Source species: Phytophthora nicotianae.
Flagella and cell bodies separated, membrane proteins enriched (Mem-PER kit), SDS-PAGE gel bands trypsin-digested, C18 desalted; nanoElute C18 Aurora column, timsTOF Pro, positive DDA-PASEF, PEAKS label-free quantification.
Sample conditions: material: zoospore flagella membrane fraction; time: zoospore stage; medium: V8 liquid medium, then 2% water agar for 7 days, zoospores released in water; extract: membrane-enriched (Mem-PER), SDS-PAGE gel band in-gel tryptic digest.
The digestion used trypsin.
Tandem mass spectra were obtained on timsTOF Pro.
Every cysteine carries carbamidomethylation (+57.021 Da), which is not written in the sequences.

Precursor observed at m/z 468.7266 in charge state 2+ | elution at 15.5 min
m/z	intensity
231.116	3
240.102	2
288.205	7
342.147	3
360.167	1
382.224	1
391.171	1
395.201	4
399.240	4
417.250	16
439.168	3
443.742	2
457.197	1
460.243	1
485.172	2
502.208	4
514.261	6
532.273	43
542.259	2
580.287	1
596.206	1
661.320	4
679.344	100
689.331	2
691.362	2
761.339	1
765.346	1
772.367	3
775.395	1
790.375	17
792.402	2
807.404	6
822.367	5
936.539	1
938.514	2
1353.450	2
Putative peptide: EQFDELR
Confidence: 99%
Next best: nothing close
PTMs: none
Molecular formula: C40H61N11O15
Calculated monoisotopic mass: 935.4349 Da
Bonds covered: 5 of 6
Observed mass: 935.439 Da
Order not fixed by the main ion series: L6-R7
Ion assignments:
- y(2), 288.21
- y(3), 417.25
- y(4), 532.27
- y(5), 679.34
- y(6), 807.40
- y(3)-H2O, 399.24
- y(4)-H2O, 514.26
- y(6)-NH3, 790.38
- y(6)-H2O^2, 395.20
- b(2)-H2O, 240.10